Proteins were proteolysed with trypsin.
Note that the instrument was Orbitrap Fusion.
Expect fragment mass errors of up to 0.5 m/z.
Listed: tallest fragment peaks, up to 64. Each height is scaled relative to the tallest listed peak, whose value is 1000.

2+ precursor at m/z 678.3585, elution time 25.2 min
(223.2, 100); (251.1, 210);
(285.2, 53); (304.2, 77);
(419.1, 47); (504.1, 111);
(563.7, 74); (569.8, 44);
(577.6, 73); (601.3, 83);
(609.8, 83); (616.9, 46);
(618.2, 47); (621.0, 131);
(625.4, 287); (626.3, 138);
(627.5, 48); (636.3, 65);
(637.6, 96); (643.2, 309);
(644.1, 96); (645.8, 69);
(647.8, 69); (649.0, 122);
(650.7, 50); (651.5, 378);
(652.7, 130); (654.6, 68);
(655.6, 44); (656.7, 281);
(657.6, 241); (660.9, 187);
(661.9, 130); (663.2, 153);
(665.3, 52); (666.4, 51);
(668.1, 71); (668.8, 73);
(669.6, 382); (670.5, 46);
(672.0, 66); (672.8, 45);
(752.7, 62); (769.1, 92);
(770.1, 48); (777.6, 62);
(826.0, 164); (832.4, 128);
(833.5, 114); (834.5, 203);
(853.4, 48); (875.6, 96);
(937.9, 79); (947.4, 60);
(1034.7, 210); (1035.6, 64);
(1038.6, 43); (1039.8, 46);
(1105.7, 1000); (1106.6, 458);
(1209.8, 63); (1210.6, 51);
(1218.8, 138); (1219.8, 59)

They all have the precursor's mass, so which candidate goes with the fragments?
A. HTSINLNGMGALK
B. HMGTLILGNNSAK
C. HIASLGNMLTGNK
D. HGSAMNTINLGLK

C: HIASLGNMLTGNK. Matched b and y ions: 5 for A, 6 for B, 13 for C and 5 for D.

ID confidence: 99%
Peak labels:
a2 223.2
b2 251.1
b3-H2O 304.2
y12++ 609.8
y6 663.2
p-H2O++ 669.6
y7 777.6
y8 834.5
y10 1034.7
y10 isotope 1035.6
b10 1038.6
y11 1105.7
y11 isotope 1106.6
b12 1209.8
b12 isotope 1210.6
y12 1218.8
y12 isotope 1219.8